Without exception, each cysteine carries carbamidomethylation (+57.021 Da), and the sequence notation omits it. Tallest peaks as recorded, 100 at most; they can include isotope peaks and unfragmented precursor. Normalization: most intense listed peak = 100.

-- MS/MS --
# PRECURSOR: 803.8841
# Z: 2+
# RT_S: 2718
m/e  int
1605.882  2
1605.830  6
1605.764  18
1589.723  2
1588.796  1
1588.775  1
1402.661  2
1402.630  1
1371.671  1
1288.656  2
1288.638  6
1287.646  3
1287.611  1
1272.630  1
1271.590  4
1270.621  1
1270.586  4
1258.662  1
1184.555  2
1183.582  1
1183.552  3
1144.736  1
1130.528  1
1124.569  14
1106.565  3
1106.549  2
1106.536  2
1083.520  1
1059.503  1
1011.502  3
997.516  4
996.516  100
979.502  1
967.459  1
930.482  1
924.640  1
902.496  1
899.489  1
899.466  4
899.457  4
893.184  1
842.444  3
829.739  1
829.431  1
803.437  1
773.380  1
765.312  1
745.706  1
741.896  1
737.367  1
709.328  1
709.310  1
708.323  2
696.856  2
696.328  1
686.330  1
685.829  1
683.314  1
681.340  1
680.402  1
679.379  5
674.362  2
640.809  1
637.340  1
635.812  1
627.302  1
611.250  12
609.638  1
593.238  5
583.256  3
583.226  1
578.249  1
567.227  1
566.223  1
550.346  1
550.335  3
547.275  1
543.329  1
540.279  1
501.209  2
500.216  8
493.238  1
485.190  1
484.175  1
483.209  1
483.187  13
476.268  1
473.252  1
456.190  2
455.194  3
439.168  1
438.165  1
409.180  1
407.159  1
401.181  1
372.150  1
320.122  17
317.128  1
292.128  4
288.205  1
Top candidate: GFDYQPGYEYVLR [high, 99%]
Modifications: none | Theoretical neutral mass: 1605.7464 Da | Error: +4.5 ppm | Share of listed intensity explained: 61% | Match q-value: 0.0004 | Source protein: DUF4377 domain-containing protein (D1632_13640, A0A3M7LC77) | Residues: 30-42 | Taxon: Chryseobacterium nematophagum | Stretches of unproven order: G1-F2, Y10-V11, L12-R13
Assignments:
996.516 → y8
320.122 → b3
1124.569 → y9
483.187 → b4
611.250 → b5
679.379 → y5
593.238 → b5-H2O
997.516 → y8 iso1
899.466 → y7
292.128 → a3
1106.565 → y9-H2O
455.194 → a4
550.335 → y4
842.444 → y6
1287.646 → y10
1402.661 → y11
1288.656 → y10 iso1
765.312 → b7
407.159 → int(DYQ)
1270.621 → y10-NH3
979.502 → y8-NH3
635.812 → y10-NH3 2+
288.205 → y2

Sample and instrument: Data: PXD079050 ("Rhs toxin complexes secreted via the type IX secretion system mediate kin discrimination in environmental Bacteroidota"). Sample source (organism): Chryseobacterium nematophagum. Sample conditions: material: culture supernatant (secreted proteins); genotype: wild type; time: overnight culture; extract: TCA precipitation. Proteolysis: trypsin. Source instrument: timsTOF HT.